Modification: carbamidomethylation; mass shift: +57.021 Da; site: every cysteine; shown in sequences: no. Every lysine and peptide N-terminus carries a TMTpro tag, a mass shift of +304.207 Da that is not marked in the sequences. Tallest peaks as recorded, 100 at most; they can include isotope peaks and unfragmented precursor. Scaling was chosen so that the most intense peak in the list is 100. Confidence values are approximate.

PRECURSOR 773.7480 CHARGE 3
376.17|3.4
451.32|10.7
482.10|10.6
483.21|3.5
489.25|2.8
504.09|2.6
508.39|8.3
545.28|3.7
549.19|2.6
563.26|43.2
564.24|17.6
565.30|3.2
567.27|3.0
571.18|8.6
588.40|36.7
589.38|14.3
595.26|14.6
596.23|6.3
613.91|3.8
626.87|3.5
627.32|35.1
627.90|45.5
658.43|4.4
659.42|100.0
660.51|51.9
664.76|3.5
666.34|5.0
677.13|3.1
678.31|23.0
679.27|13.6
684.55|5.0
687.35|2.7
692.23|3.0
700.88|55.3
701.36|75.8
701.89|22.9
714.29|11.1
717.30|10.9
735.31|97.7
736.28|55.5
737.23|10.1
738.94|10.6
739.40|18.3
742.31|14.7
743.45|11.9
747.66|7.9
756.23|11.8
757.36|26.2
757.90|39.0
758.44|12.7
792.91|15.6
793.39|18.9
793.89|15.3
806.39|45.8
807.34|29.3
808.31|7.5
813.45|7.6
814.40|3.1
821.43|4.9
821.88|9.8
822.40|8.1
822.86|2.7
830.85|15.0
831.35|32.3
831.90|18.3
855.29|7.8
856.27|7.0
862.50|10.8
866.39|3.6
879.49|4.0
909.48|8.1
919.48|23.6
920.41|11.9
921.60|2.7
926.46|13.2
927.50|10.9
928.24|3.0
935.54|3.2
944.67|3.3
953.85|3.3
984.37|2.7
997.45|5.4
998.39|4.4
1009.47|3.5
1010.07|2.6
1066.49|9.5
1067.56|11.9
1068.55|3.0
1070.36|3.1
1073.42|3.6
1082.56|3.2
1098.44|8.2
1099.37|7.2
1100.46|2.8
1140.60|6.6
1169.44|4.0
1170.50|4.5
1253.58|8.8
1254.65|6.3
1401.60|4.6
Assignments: y4 563.26, y5 +D 678.31, y6 +G 735.31, y7 +A 806.39, y8 +I 919.48, y9 +F 1066.49, y15²⁺ 831.35, y16²⁺ +A 866.39, b1 +A 376.17, b2 +L 489.25, b3 +V 588.40, b4 +A 659.42, b6 +PG 813.45, b9 +PDD 1140.60, b10 +L 1253.58, b10²⁺ 627.32, b11²⁺ +F 701.36, b12²⁺ +I 757.90, b13²⁺ +A 793.39, b14²⁺ +G 821.43, y4-H2O 545.28, y6-H2O 717.30, y4 isotope 564.24, b3 isotope 589.38, b4 isotope 660.51, y6 isotope 736.28, y7 isotope 807.34, b6 isotope 814.40, y8 isotope 920.41, b10 isotope 1254.65
Suggested sequence: ALVAPGPDDLFIAGDPYQR [99%]
PTMs: only the fixed ones | Elemental formula: C100[13C]7H164N24[15N]2O31 | Calculated mass: 2318.2231 Da | Precursor mass error: -0.4 ppm | Backbone bonds with an ion: 12 of 18 | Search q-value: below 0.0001 | Species: Streptomyces formicae | Observed mass: 2318.222 Da | Residues the ladder does not order: P5-G6, P7-D9, P16-R19

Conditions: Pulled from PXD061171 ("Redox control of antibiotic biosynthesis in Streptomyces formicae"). The material is from Streptomyces formicae. Recorded for this sample: material: whole-cell biomass; medium: SFM agar; time: 5 days growth. Digestion enzyme: trypsin. Fragment spectra were generated by CID and measured on Orbitrap Eclipse. Fragment m/z values are accurate only to about 0.5.